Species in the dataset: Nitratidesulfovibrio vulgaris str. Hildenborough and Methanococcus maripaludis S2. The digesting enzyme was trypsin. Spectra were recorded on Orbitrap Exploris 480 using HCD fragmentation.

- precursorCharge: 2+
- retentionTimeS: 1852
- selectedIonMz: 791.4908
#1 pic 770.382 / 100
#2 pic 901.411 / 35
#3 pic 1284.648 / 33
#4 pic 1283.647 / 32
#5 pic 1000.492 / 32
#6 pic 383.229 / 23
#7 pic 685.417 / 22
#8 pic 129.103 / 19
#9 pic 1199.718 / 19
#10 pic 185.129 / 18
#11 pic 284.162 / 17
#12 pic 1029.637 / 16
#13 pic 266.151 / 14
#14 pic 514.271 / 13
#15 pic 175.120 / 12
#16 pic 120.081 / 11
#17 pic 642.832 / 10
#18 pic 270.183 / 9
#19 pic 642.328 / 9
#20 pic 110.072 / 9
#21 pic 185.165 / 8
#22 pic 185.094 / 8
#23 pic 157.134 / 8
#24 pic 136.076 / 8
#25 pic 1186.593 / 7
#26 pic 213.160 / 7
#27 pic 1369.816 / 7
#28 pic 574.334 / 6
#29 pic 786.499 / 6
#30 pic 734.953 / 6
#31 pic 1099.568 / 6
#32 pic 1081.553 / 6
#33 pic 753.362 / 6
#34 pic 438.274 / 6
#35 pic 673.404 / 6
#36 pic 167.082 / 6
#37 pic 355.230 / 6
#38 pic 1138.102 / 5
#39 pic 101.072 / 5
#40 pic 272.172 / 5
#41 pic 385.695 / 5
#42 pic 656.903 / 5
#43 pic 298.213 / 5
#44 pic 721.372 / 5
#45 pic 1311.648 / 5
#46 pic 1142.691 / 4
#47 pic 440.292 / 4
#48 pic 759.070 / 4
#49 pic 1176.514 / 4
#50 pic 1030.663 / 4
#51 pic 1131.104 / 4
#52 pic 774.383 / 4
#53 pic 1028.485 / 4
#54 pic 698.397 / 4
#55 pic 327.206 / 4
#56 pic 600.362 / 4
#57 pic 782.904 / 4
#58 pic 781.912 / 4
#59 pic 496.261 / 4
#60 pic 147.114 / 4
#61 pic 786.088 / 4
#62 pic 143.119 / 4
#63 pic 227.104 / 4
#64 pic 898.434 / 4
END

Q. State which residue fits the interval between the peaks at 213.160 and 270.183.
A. Between the peaks lies a gap of 57.023, matching glycine (G), for which the residue mass is 57.021.

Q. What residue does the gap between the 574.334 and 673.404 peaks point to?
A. Delta = 99.070; match: valine (V) (residue mass 99.068).

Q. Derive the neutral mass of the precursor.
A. Computed: 1580.967 Da. Method: (m/z − 1.00728) × 2.

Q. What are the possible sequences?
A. LVGIGLKDIVAVQTR (99%)

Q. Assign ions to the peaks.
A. 101.072 is Imm-Q; 175.120 is y1; 185.165 is a2; 213.160 is b2; 270.183 is b3; 440.292 is b5; 574.334 is y5; 600.362 is y11²⁺; 656.903 is y12²⁺; 673.404 is y6; 685.417 is y13²⁺; 734.953 is y14²⁺; 1142.691 is y10; 1199.718 is y11; 1369.816 is y13

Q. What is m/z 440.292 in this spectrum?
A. m/z 440.292 = b5; the first 5 residues (LVGIG), charge 1+.

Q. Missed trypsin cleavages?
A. The chain stayed uncut after K7, which makes 1.